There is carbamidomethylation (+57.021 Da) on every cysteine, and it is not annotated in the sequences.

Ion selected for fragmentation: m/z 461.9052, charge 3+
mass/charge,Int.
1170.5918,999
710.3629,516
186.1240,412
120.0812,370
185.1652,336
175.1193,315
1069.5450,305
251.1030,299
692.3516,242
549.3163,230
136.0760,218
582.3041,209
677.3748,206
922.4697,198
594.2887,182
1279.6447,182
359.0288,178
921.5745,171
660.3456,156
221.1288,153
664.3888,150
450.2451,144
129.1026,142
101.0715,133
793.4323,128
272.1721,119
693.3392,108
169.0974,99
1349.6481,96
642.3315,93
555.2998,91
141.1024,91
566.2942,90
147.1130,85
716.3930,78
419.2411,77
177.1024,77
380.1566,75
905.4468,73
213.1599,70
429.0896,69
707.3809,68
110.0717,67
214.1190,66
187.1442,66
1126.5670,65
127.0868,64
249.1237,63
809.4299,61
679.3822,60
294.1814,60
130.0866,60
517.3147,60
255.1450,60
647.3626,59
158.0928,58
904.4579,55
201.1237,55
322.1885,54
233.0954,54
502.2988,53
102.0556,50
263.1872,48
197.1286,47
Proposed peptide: NVTFEEYGLRR (confidence 99%)
Precursor error: -0.4 ppm
Share of listed intensity explained: 40%
Bond coverage: 6 of 10
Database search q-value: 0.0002
Source protein: Probable eukaryotic initiation factor 4A (Tb10.70.3290, Q38BK1)
Residues: 30-40
Species: Trypanosoma brucei
Measured neutral mass: 1382.694 Da
Peak assignments:
175.1193 y1 +R
664.3888 y5
793.4323 y6 +E
922.4697 y7 +E
1069.5450 y8 +F
1170.5918 y9 +T
214.1190 b2 +NV
158.0928 y1-NH3
647.3626 y5-NH3
904.4579 y7-H2O
905.4468 y7-NH3
186.1240 a2
692.3516 prec^2
102.0556 imm(E)
120.0812 imm(F)
136.0760 imm(Y)

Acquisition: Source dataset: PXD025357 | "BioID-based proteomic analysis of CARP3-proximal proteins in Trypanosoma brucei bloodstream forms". The sample under study is from Trypanosoma brucei. The sample: material: cells; time: bloodstream form. Cleaved with trypsin. Which instrument? Q Exactive. Processing: isotope clusters collapsed and converted to charge 1; other peaks left as measured.